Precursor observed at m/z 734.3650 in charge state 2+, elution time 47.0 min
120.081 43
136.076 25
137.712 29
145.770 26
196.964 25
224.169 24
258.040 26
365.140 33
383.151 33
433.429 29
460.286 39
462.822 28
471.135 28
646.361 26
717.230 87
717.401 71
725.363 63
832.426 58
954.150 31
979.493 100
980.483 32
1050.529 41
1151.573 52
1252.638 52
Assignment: QSTTAFDAWATLR - 0.99
Modifications: none; Molecular formula: C65H98N18O21; Intensity explained: 43%; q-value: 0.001; Protein match: Uncharacterized protein (DDB_G0267570, Q55GP7); Location: 367-379; Precursor neutral mass: 1466.715 Da; Order taken from the database: Q1-T3, A10-R13
Peak annotations:
y8: 979.493
y6: 717.401
y7: 832.426
y10: 1151.573
imm. F: 120.081
y9: 1050.529
y4: 460.286
y5: 646.361

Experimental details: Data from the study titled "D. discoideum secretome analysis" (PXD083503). The sample analysed here came from Dictyostelium discoideum. Conditions of this sample: material: culture supernatant (secretome); treatment: starvation; time: 6 h; medium: phosphate buffer-sorbitol with 100 µM CaCl2. Digestion was done with trypsin. Instrument = Q Exactive.